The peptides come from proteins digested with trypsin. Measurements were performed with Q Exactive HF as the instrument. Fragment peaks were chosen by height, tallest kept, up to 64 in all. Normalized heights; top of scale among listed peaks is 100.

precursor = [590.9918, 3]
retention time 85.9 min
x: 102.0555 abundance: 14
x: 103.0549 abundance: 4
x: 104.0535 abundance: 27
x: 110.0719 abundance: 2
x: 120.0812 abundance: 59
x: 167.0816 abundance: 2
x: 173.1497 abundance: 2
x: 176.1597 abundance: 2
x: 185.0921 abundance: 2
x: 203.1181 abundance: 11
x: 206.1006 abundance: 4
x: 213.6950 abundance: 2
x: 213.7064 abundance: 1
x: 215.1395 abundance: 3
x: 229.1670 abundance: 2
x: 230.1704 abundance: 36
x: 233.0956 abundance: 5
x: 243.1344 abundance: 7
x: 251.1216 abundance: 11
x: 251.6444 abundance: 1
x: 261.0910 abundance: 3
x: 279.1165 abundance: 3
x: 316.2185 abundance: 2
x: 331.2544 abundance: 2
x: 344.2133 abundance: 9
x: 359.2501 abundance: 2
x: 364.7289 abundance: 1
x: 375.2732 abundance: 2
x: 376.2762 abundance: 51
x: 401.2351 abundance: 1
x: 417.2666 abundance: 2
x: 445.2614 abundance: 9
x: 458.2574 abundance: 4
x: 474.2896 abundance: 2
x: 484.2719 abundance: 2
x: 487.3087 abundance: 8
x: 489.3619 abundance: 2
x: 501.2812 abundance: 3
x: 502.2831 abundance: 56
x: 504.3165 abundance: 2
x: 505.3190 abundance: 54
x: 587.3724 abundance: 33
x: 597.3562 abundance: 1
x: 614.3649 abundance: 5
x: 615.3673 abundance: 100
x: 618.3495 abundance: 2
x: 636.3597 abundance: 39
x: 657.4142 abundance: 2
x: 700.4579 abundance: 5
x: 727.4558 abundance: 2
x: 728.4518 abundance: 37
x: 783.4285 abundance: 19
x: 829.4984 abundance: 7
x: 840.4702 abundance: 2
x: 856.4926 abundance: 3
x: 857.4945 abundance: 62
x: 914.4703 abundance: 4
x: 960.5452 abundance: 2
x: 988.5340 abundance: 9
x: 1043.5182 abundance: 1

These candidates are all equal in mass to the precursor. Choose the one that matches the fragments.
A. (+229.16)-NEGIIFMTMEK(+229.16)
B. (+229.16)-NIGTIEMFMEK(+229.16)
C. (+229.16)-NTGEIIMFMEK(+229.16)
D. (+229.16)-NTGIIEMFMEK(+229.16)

D
How many b and y ions match? 4 for A, 11 for B, 10 for C and 13 for D.

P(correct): 99%
Annotated peaks:
615.3673: b4
857.4945: b6
120.0812: immonium F
502.2831: b3
505.3190: y2
376.2762: y1
636.3597: y3
728.4518: b5
230.1704: whole tag
587.3724: a4
104.0535: immonium M
783.4285: y4
102.0555: immonium E
251.1216: internal-MF-CO
445.2614: b2
344.2133: b1
988.5340: b7
487.3087: y2-H2O
829.4984: a6
243.1344: internal-IE
233.0956: internal-EM-CO
700.4579: a5
914.4703: y5
279.1165: internal-MF
261.0910: internal-EM
215.1395: internal-IE-CO
417.2666: a2
474.2896: a3
316.2185: a1
960.5452: a7
484.2719: b3-H2O
840.4702: b6-NH3
359.2501: y1-NH3
618.3495: y3-H2O
1043.5182: y6
597.3562: b4-H2O